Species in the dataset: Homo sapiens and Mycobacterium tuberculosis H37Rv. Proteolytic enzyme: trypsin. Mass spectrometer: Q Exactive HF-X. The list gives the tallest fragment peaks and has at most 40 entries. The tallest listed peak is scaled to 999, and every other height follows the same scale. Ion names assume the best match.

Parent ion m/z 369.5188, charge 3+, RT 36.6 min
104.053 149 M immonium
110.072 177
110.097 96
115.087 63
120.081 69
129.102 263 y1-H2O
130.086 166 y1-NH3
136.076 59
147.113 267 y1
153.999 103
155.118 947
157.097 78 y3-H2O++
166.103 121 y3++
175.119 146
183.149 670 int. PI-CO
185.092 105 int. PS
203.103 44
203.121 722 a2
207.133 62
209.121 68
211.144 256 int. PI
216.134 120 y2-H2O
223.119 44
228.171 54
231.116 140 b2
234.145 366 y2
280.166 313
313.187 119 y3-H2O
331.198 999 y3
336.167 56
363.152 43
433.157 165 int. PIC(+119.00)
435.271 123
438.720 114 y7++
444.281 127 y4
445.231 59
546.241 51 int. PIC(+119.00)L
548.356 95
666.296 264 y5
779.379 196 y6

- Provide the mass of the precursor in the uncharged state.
  The value is 1105.535 Da, the product of (m/z − 1.00728) and 3.

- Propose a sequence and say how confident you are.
  * VMPIC(+119.00)LPSK, strong, 90%

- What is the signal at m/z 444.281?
  The peak at m/z 444.281 is y4: the last 4 residues (LPSK), charge 1+.

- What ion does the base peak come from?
  The peak at m/z 331.198 comes from y3, that is, the last 3 residues (PSK), charge 1+.

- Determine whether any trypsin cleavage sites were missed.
  There are none.

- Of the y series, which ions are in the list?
  y1, y2, y3, y4, y5, y6 and y7.